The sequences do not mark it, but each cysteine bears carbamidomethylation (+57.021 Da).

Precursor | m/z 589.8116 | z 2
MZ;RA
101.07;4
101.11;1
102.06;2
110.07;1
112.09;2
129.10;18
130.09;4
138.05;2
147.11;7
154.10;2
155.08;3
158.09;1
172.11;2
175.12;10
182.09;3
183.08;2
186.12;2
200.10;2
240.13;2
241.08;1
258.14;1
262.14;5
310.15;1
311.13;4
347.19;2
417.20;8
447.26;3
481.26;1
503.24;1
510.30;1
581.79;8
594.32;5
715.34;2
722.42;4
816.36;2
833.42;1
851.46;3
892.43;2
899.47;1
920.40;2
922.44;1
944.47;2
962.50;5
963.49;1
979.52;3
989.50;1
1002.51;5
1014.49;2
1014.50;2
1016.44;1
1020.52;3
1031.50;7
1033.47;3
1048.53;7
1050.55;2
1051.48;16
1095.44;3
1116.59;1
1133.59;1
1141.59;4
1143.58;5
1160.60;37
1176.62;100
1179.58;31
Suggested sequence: QAQEKFGKDK
Chance of being right: 0.99
Monoisotopic mass: 1177.6091 Da | Mass error: -0.4 ppm | Matched intensity: 23% | Protein match: Lactotransferrin (LTF, P02788)
Fragment ions:
  147.11 y1
  262.14 y2
  447.26 y4
  594.32 y5
  722.42 y6
  851.46 y7
  979.52 y8
  1050.55 y9
  200.10 b2
  129.10 y1-H2O
  130.09 y1-NH3
  962.50 y8-NH3
  481.26 y8-H2O++
  182.09 b2-H2O
  183.08 b2-NH3
  310.15 b3-H2O
  311.13 b3-NH3
  715.34 b6-NH3
  899.47 b8-H2O
  1014.50 b9-H2O
  101.07 a1
  172.11 a2
  101.11 imm K
  102.06 imm E

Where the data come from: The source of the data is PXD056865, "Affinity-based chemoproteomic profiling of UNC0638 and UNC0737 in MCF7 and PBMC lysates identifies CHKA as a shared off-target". In terms of species, the sample is from Homo sapiens. Sample conditions: strain: peripheral blood mononuclear cells; material: whole cell lysate; extract: affinity pull-down on immobilised UNC0965 (biotinylated UNC0638). Cleaved with trypsin. Mass spectrometer: Q Exactive. These are deconvoluted peaks, so an ion of higher charge, the precursor included, can appear at its 1+ m/z.